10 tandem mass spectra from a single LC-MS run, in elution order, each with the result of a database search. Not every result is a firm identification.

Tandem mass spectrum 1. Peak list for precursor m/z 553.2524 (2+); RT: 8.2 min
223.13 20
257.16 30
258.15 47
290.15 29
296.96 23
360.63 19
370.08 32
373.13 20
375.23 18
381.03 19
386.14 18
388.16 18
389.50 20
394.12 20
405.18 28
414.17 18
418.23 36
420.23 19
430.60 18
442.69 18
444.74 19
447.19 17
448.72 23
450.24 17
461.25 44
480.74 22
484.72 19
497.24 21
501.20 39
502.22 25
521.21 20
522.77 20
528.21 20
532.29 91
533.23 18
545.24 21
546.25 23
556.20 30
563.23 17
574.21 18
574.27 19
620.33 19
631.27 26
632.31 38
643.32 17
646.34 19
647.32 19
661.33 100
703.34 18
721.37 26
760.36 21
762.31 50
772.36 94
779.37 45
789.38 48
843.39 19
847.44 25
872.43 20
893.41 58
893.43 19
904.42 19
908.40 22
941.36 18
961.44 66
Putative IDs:
  GSGDQEAWQK - 99%
Precursor error: +6.0 ppm
Peak labels:
223.13 20 unassigned
257.16 30 y2-H2O+
258.15 47 unassigned
290.15 29 unassigned
296.96 23 unassigned
360.63 19 unassigned
370.08 32 unassigned
373.13 20 unassigned
375.23 18 unassigned
381.03 19 unassigned
386.14 18 unassigned
388.16 18 unassigned
389.50 20 unassigned
394.12 20 unassigned
405.18 28 unassigned
414.17 18 unassigned
418.23 36 unassigned
420.23 19 unassigned
430.60 18 unassigned
442.69 18 unassigned
444.74 19 unassigned
447.19 17 unassigned
448.72 23 unassigned
450.24 17 unassigned
461.25 44 y3+
480.74 22 unassigned
484.72 19 unassigned
497.24 21 unassigned
501.20 39 unassigned
502.22 25 unassigned
521.21 20 unassigned
522.77 20 unassigned
528.21 20 unassigned
532.29 91 y4+
533.23 18 unassigned
545.24 21 unassigned
546.25 23 unassigned
556.20 30 b6-H2O+
563.23 17 unassigned
574.21 18 b6+
574.27 19 unassigned
620.33 19 unassigned
631.27 26 unassigned
632.31 38 unassigned
643.32 17 y5-H2O+
646.34 19 unassigned
647.32 19 unassigned
661.33 100 y5+
703.34 18 unassigned
721.37 26 unassigned
760.36 21 unassigned
762.31 50 unassigned
772.36 94 y6-NH3+
779.37 45 unassigned
789.38 48 y6+
843.39 19 unassigned
847.44 25 unassigned
872.43 20 unassigned
893.41 58 unassigned
893.43 19 unassigned
904.42 19 y7+
908.40 22 unassigned
941.36 18 unassigned
961.44 66 y8+

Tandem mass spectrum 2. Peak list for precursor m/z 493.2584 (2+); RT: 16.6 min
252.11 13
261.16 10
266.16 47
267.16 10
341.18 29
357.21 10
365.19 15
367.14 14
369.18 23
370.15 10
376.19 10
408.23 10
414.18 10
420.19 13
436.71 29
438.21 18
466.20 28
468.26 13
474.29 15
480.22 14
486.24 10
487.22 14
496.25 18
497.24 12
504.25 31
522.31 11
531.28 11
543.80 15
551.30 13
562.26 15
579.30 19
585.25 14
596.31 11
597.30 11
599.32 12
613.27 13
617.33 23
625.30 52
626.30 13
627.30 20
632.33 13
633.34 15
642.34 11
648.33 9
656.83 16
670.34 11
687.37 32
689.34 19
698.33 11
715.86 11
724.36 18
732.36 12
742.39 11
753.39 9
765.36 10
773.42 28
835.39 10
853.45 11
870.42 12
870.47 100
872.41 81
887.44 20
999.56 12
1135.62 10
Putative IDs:
  IGT[Dehydrated]DIQDNK - 85%
  another sequence or form - 15%
Precursor error: +14.8 ppm
Peak labels:
252.11 13 unassigned
261.16 10 y2+
266.16 47 unassigned
267.16 10 unassigned
341.18 29 a4+
357.21 10 unassigned
365.19 15 unassigned
367.14 14 unassigned
369.18 23 b4+
370.15 10 unassigned
376.19 10 y3+
408.23 10 unassigned
414.18 10 unassigned
420.19 13 unassigned
436.71 29 y8++
438.21 18 unassigned
466.20 28 unassigned
468.26 13 unassigned
474.29 15 unassigned
480.22 14 unassigned
486.24 10 y4-H2O+
487.22 14 y4-NH3+
496.25 18 unassigned
497.24 12 unassigned
504.25 31 y4+
522.31 11 unassigned
531.28 11 unassigned
543.80 15 unassigned
551.30 13 unassigned
562.26 15 unassigned
579.30 19 unassigned
585.25 14 unassigned
596.31 11 unassigned
597.30 11 unassigned
599.32 12 y5-H2O+
613.27 13 unassigned
617.33 23 y5+
625.30 52 unassigned
626.30 13 unassigned
627.30 20 unassigned
632.33 13 unassigned
633.34 15 unassigned
642.34 11 unassigned
648.33 9 unassigned
656.83 16 unassigned
670.34 11 unassigned
687.37 32 unassigned
689.34 19 unassigned
698.33 11 unassigned
715.86 11 unassigned
724.36 18 unassigned
732.36 12 y6+
742.39 11 unassigned
753.39 9 unassigned
765.36 10 unassigned
773.42 28 unassigned
835.39 10 unassigned
853.45 11 unassigned
870.42 12 unassigned
870.47 100 unassigned
872.41 81 y8+
887.44 20 unassigned
999.56 12 unassigned
1135.62 10 unassigned

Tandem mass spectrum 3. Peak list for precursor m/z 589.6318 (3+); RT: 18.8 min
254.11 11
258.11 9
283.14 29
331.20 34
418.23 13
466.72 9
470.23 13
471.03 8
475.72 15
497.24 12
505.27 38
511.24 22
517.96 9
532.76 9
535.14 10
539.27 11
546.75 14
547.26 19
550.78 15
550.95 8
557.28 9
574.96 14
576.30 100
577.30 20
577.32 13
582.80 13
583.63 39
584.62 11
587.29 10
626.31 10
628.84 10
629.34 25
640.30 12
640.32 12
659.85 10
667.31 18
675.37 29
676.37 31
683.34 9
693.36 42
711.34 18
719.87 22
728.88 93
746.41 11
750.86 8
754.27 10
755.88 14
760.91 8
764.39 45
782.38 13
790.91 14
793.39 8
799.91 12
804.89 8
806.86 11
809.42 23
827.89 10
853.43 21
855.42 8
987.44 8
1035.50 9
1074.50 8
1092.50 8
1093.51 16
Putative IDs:
  GE[Dehydrated]AAAERPGEAAVASSPSK - 80%
  another sequence or form - 20%
Peak labels:
254.11 11 internal E[Dehydrated]AA
258.11 9 unassigned
283.14 29 unassigned
331.20 34 y3+
418.23 13 y4+
466.72 9 b10-H2O++
470.23 13 unassigned
471.03 8 unassigned
475.72 15 b10++
497.24 12 unassigned
505.27 38 y5+
511.24 22 b11++
517.96 9 unassigned
532.76 9 unassigned
535.14 10 unassigned
539.27 11 unassigned
546.75 14 b12++
547.26 19 unassigned
550.78 15 y12++
550.95 8 unassigned
557.28 9 unassigned
574.96 14 unassigned
576.30 100 y6+
577.30 20 unassigned
577.32 13 unassigned
582.80 13 unassigned
583.63 39 prec-H2O+++
584.62 11 unassigned
587.29 10 b13-H2O++
626.31 10 unassigned
628.84 10 y13++
629.34 25 unassigned
640.30 12 unassigned
640.32 12 unassigned
659.85 10 unassigned
667.31 18 b7+
675.37 29 y7+
676.37 31 unassigned
683.34 9 unassigned
693.36 42 y14++
711.34 18 unassigned
719.87 22 y15-H2O++
728.88 93 y15++
746.41 11 y8+
750.86 8 unassigned
754.27 10 unassigned
755.88 14 y16-NH3++
760.91 8 unassigned
764.39 45 y16++
782.38 13 unassigned
790.91 14 y17-H2O++
793.39 8 unassigned
799.91 12 y17++
804.89 8 unassigned
806.86 11 unassigned
809.42 23 unassigned
827.89 10 unassigned
853.43 21 unassigned
855.42 8 y18++
987.44 8 unassigned
1035.50 9 unassigned
1074.50 8 b12-H2O+
1092.50 8 b12+
1093.51 16 unassigned

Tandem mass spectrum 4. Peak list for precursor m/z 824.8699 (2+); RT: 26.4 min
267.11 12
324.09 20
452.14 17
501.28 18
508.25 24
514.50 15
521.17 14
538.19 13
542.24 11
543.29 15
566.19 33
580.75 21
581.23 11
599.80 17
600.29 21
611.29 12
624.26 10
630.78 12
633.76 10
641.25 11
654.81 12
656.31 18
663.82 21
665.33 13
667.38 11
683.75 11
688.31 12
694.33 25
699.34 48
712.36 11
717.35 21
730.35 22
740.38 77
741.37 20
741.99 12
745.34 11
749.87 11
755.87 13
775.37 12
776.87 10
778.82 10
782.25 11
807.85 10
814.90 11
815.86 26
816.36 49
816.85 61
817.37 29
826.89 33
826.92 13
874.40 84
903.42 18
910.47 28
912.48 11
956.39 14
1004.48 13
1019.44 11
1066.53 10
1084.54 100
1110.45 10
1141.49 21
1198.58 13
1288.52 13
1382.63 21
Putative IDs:
  HELQANC[Propionamide]YEEVKD - 50%
  another sequence or form - 50%
Peak labels:
267.11 12 b2+
324.09 20 unassigned
452.14 17 unassigned
501.28 18 unassigned
508.25 24 b4+
514.50 15 unassigned
521.17 14 unassigned
538.19 13 unassigned
542.24 11 unassigned
543.29 15 unassigned
566.19 33 unassigned
580.75 21 unassigned
581.23 11 unassigned
599.80 17 unassigned
600.29 21 unassigned
611.29 12 unassigned
624.26 10 unassigned
630.78 12 unassigned
633.76 10 unassigned
641.25 11 unassigned
654.81 12 unassigned
656.31 18 unassigned
663.82 21 unassigned
665.33 13 unassigned
667.38 11 unassigned
683.75 11 unassigned
688.31 12 unassigned
694.33 25 unassigned
699.34 48 unassigned
712.36 11 unassigned
717.35 21 unassigned
730.35 22 unassigned
740.38 77 unassigned
741.37 20 unassigned
741.99 12 unassigned
745.34 11 unassigned
749.87 11 unassigned
755.87 13 unassigned
775.37 12 unassigned
776.87 10 unassigned
778.82 10 unassigned
782.25 11 unassigned
807.85 10 unassigned
814.90 11 unassigned
815.86 26 prec-H2O++
816.36 49 prec-NH3++
816.85 61 unassigned
817.37 29 unassigned
826.89 33 unassigned
826.92 13 unassigned
874.40 84 unassigned
903.42 18 unassigned
910.47 28 unassigned
912.48 11 unassigned
956.39 14 y7+
1004.48 13 unassigned
1019.44 11 unassigned
1066.53 10 unassigned
1084.54 100 unassigned
1110.45 10 unassigned
1141.49 21 y9+
1198.58 13 unassigned
1288.52 13 b10+
1382.63 21 y11+

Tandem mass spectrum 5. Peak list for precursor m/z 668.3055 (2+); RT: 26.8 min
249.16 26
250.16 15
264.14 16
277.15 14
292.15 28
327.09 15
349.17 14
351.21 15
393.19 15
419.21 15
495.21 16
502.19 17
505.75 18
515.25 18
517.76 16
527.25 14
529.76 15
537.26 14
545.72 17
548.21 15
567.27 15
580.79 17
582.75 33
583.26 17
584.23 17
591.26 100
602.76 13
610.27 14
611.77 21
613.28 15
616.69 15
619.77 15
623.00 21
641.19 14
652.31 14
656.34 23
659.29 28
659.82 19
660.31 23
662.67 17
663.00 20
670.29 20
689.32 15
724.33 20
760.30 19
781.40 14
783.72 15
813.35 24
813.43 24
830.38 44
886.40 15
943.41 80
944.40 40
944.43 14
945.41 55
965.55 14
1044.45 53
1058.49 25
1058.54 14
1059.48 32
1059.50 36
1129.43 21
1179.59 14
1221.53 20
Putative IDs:
  PGHTGYLSC[Propionamide]C[Propionamide]R - 99%
Precursor error: +7.8 ppm
Peak labels:
249.16 26 unassigned
250.16 15 unassigned
264.14 16 unassigned
277.15 14 unassigned
292.15 28 b3+
327.09 15 unassigned
349.17 14 y2+
351.21 15 unassigned
393.19 15 b4+
419.21 15 unassigned
495.21 16 unassigned
502.19 17 unassigned
505.75 18 unassigned
515.25 18 unassigned
517.76 16 unassigned
527.25 14 unassigned
529.76 15 unassigned
537.26 14 unassigned
545.72 17 unassigned
548.21 15 unassigned
567.27 15 unassigned
580.79 17 unassigned
582.75 33 y9-NH3++
583.26 17 unassigned
584.23 17 unassigned
591.26 100 y9++
602.76 13 unassigned
610.27 14 unassigned
611.77 21 unassigned
613.28 15 b6+
616.69 15 unassigned
619.77 15 y10++
623.00 21 unassigned
641.19 14 unassigned
652.31 14 unassigned
656.34 23 unassigned
659.29 28 prec-H2O++
659.82 19 unassigned
660.31 23 unassigned
662.67 17 unassigned
663.00 20 unassigned
670.29 20 unassigned
689.32 15 unassigned
724.33 20 unassigned
760.30 19 unassigned
781.40 14 unassigned
783.72 15 unassigned
813.35 24 unassigned
813.43 24 unassigned
830.38 44 unassigned
886.40 15 y6+
943.41 80 y7+
944.40 40 unassigned
944.43 14 unassigned
945.41 55 unassigned
965.55 14 unassigned
1044.45 53 y8+
1058.49 25 unassigned
1058.54 14 unassigned
1059.48 32 unassigned
1059.50 36 unassigned
1129.43 21 unassigned
1179.59 14 unassigned
1221.53 20 y10-NH3+

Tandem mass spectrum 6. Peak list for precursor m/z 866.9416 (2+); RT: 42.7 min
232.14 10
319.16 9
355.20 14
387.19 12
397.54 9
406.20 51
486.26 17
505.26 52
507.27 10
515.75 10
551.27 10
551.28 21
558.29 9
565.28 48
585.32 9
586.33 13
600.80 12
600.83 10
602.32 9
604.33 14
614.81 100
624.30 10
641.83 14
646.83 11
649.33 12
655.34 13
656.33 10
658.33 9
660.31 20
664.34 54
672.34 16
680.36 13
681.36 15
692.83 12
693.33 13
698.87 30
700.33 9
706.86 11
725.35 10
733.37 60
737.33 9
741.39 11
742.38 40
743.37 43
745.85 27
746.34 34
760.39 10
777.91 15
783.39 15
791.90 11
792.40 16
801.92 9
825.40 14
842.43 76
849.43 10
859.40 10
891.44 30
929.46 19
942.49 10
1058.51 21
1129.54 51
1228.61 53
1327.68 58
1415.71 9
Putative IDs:
  TKEQANAVSEAVVSSVN - 99%
Precursor error: +2.7 ppm
Peak labels:
232.14 10 unassigned
319.16 9 y3+
355.20 14 unassigned
387.19 12 internal AVSE
397.54 9 unassigned
406.20 51 y4+
486.26 17 unassigned
505.26 52 y5+
507.27 10 unassigned
515.75 10 unassigned
551.27 10 unassigned
551.28 21 unassigned
558.29 9 b5+
565.28 48 b11++
585.32 9 unassigned
586.33 13 y6-H2O+
600.80 12 unassigned
600.83 10 unassigned
602.32 9 unassigned
604.33 14 y6+
614.81 100 b12++
624.30 10 unassigned
641.83 14 unassigned
646.83 11 unassigned
649.33 12 unassigned
655.34 13 b13-H2O++
656.33 10 unassigned
658.33 9 y7-NH3+
660.31 20 unassigned
664.34 54 b13++
672.34 16 b6+
680.36 13 unassigned
681.36 15 unassigned
692.83 12 unassigned
693.33 13 unassigned
698.87 30 b14-H2O++
700.33 9 unassigned
706.86 11 unassigned
725.35 10 b7-H2O+
733.37 60 unassigned
737.33 9 unassigned
741.39 11 unassigned
742.38 40 b15-H2O++
743.37 43 b7+
745.85 27 unassigned
746.34 34 unassigned
760.39 10 unassigned
777.91 15 unassigned
783.39 15 unassigned
791.90 11 b16-H2O++
792.40 16 b16-NH3++
801.92 9 unassigned
825.40 14 b8-NH3+
842.43 76 b8+
849.43 10 unassigned
859.40 10 unassigned
891.44 30 y9+
929.46 19 b9+
942.49 10 unassigned
1058.51 21 b10+
1129.54 51 b11+
1228.61 53 b12+
1327.68 58 b13+
1415.71 9 unassigned

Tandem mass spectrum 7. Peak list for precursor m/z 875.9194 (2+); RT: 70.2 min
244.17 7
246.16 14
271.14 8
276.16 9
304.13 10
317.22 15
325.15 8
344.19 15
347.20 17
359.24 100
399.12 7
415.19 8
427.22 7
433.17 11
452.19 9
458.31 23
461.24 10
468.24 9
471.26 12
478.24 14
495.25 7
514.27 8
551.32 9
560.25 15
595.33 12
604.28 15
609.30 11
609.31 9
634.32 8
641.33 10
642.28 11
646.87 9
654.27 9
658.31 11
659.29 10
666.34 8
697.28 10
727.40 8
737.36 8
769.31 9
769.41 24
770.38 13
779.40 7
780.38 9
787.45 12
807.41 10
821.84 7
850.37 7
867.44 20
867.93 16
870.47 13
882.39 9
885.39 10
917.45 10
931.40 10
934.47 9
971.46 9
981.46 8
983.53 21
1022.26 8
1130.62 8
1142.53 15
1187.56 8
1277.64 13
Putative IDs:
  AAAGELQEDSGLC[Trioxidation]VLAR - 90%
Precursor error: +2.2 ppm
Peak labels:
244.17 7 unassigned
246.16 14 y2+
271.14 8 b4+
276.16 9 unassigned
304.13 10 unassigned
317.22 15 unassigned
325.15 8 unassigned
344.19 15 unassigned
347.20 17 unassigned
359.24 100 y3+
399.12 7 unassigned
415.19 8 unassigned
427.22 7 unassigned
433.17 11 unassigned
452.19 9 unassigned
458.31 23 y4+
461.24 10 unassigned
468.24 9 unassigned
471.26 12 unassigned
478.24 14 unassigned
495.25 7 b6-H2O+
514.27 8 unassigned
551.32 9 unassigned
560.25 15 unassigned
595.33 12 unassigned
604.28 15 unassigned
609.30 11 y5+
609.31 9 unassigned
634.32 8 unassigned
641.33 10 b7+
642.28 11 unassigned
646.87 9 unassigned
654.27 9 unassigned
658.31 11 unassigned
659.29 10 unassigned
666.34 8 unassigned
697.28 10 unassigned
727.40 8 unassigned
737.36 8 unassigned
769.31 9 unassigned
769.41 24 unassigned
770.38 13 b8+
779.40 7 y7+
780.38 9 unassigned
787.45 12 unassigned
807.41 10 unassigned
821.84 7 unassigned
850.37 7 unassigned
867.44 20 unassigned
867.93 16 unassigned
870.47 13 unassigned
882.39 9 unassigned
885.39 10 b9+
917.45 10 unassigned
931.40 10 unassigned
934.47 9 unassigned
971.46 9 unassigned
981.46 8 y9+
983.53 21 unassigned
1022.26 8 unassigned
1130.62 8 unassigned
1142.53 15 b12+
1187.56 8 unassigned
1277.64 13 unassigned

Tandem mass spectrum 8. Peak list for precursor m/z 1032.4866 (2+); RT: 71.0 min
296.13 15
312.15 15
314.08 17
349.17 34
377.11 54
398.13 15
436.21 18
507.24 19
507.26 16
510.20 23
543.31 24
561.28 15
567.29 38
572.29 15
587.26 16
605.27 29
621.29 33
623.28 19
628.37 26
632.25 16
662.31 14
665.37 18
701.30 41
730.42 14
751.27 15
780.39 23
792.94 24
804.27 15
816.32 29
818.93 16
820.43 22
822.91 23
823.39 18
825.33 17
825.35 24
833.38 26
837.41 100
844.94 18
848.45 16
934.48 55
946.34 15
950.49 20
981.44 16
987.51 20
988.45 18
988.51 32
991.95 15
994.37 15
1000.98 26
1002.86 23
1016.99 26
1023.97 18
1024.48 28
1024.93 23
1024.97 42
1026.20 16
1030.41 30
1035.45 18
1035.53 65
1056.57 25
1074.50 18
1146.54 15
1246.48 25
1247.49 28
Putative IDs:
  NM[Oxidation]DPLNDNVTSLLNASSDK - 75%
  another sequence or form - 25%
Peak labels:
296.13 15 unassigned
312.15 15 unassigned
314.08 17 unassigned
349.17 34 y3+
377.11 54 b3+
398.13 15 unassigned
436.21 18 y4+
507.24 19 y5+
507.26 16 unassigned
510.20 23 unassigned
543.31 24 unassigned
561.28 15 unassigned
567.29 38 unassigned
572.29 15 unassigned
587.26 16 b5+
605.27 29 unassigned
621.29 33 y6+
623.28 19 unassigned
628.37 26 unassigned
632.25 16 unassigned
662.31 14 unassigned
665.37 18 unassigned
701.30 41 b6+
730.42 14 unassigned
751.27 15 unassigned
780.39 23 unassigned
792.94 24 unassigned
804.27 15 unassigned
816.32 29 b7+
818.93 16 unassigned
820.43 22 unassigned
822.91 23 unassigned
823.39 18 unassigned
825.33 17 unassigned
825.35 24 unassigned
833.38 26 unassigned
837.41 100 unassigned
844.94 18 unassigned
848.45 16 unassigned
934.48 55 y9+
946.34 15 unassigned
950.49 20 unassigned
981.44 16 unassigned
987.51 20 unassigned
988.45 18 unassigned
988.51 32 unassigned
991.95 15 unassigned
994.37 15 unassigned
1000.98 26 unassigned
1002.86 23 unassigned
1016.99 26 unassigned
1023.97 18 prec-NH3++
1024.48 28 prec-NH3++ iso1
1024.93 23 unassigned
1024.97 42 unassigned
1026.20 16 unassigned
1030.41 30 unassigned
1035.45 18 unassigned
1035.53 65 y10+
1056.57 25 unassigned
1074.50 18 unassigned
1146.54 15 unassigned
1246.48 25 unassigned
1247.49 28 unassigned

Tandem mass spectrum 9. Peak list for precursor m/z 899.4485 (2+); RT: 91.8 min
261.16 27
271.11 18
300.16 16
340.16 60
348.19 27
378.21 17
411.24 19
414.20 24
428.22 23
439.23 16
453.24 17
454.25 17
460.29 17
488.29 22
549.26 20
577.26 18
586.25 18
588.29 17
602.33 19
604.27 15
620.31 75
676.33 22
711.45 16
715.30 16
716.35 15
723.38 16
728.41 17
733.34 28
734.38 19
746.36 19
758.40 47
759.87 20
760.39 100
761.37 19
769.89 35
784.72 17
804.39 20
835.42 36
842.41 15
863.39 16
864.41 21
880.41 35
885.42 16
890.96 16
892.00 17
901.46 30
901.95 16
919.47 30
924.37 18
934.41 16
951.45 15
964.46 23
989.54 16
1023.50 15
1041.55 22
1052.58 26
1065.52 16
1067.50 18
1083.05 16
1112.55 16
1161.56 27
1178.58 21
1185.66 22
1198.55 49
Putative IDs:
  NLEGYVGFANLPNQVY - 99%
Precursor error: +5.1 ppm
Peak labels:
261.16 27 unassigned
271.11 18 unassigned
300.16 16 unassigned
340.16 60 internal PNQ
348.19 27 unassigned
378.21 17 unassigned
411.24 19 unassigned
414.20 24 b4+
428.22 23 unassigned
439.23 16 internal NLPN
453.24 17 internal LPNQ
454.25 17 unassigned
460.29 17 unassigned
488.29 22 unassigned
549.26 20 a5+
577.26 18 b5+
586.25 18 unassigned
588.29 17 unassigned
602.33 19 unassigned
604.27 15 unassigned
620.31 75 y5+
676.33 22 b6+
711.45 16 unassigned
715.30 16 unassigned
716.35 15 y6-NH3+
723.38 16 unassigned
728.41 17 unassigned
733.34 28 b7+
734.38 19 unassigned
746.36 19 unassigned
758.40 47 unassigned
759.87 20 unassigned
760.39 100 unassigned
761.37 19 unassigned
769.89 35 unassigned
784.72 17 unassigned
804.39 20 unassigned
835.42 36 unassigned
842.41 15 unassigned
863.39 16 b8-NH3+
864.41 21 unassigned
880.41 35 b8+
885.42 16 unassigned
890.96 16 unassigned
892.00 17 unassigned
901.46 30 unassigned
901.95 16 unassigned
919.47 30 unassigned
924.37 18 unassigned
934.41 16 b9-NH3+
951.45 15 b9+
964.46 23 unassigned
989.54 16 unassigned
1023.50 15 unassigned
1041.55 22 unassigned
1052.58 26 unassigned
1065.52 16 y9+
1067.50 18 unassigned
1083.05 16 unassigned
1112.55 16 unassigned
1161.56 27 b11-NH3+
1178.58 21 b11+
1185.66 22 unassigned
1198.55 49 unassigned

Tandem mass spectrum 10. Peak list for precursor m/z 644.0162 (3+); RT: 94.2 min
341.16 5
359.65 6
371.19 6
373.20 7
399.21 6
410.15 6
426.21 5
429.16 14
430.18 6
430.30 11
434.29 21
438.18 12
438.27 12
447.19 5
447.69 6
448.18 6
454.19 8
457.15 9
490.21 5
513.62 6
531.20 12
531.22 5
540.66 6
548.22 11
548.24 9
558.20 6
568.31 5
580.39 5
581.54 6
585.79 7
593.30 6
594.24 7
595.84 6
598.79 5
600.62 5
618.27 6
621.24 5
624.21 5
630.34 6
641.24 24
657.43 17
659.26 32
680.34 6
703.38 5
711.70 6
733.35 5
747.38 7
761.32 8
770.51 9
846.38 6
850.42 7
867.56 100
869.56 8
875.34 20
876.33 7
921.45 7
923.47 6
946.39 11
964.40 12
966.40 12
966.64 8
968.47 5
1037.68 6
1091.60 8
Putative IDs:
  QGGGC[Propionamide]GQFSAVPLNLIGLK - 90%
Precursor error: +6.5 ppm
Peak labels:
341.16 5 unassigned
359.65 6 unassigned
371.19 6 unassigned
373.20 7 unassigned
399.21 6 unassigned
410.15 6 unassigned
426.21 5 unassigned
429.16 14 unassigned
430.18 6 unassigned
430.30 11 y4+
434.29 21 y8++
438.18 12 unassigned
438.27 12 internal PLNL
447.19 5 unassigned
447.69 6 unassigned
448.18 6 unassigned
454.19 8 unassigned
457.15 9 b5-NH3+
490.21 5 unassigned
513.62 6 unassigned
531.20 12 b6+
531.22 5 unassigned
540.66 6 unassigned
548.22 11 unassigned
548.24 9 unassigned
558.20 6 unassigned
568.31 5 unassigned
580.39 5 unassigned
581.54 6 unassigned
585.79 7 unassigned
593.30 6 unassigned
594.24 7 unassigned
595.84 6 unassigned
598.79 5 unassigned
600.62 5 unassigned
618.27 6 unassigned
621.24 5 unassigned
624.21 5 unassigned
630.34 6 unassigned
641.24 24 b7-H2O+
657.43 17 y6+
659.26 32 b7+
680.34 6 unassigned
703.38 5 unassigned
711.70 6 unassigned
733.35 5 unassigned
747.38 7 unassigned
761.32 8 unassigned
770.51 9 y7+
846.38 6 unassigned
850.42 7 unassigned
867.56 100 y8+
869.56 8 unassigned
875.34 20 b9-H2O+
876.33 7 b9-NH3+
921.45 7 unassigned
923.47 6 unassigned
946.39 11 b10-H2O+
964.40 12 b10+
966.40 12 unassigned
966.64 8 y9+
968.47 5 unassigned
1037.68 6 y10+
1091.60 8 unassigned

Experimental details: Sample: Homo sapiens. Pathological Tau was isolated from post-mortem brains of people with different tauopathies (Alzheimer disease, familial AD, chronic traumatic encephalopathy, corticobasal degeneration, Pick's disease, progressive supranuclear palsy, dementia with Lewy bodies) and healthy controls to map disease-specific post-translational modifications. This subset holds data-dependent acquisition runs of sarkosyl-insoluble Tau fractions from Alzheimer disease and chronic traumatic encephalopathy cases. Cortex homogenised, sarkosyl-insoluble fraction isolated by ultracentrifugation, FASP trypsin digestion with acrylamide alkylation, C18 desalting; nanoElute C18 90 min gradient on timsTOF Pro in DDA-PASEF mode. Recorded for this sample: material: cerebral cortex; clinical group: Alzheimer disease; extract: sarkosyl-insoluble fraction. The digest was prepared with trypsin. Instrument = timsTOF Pro.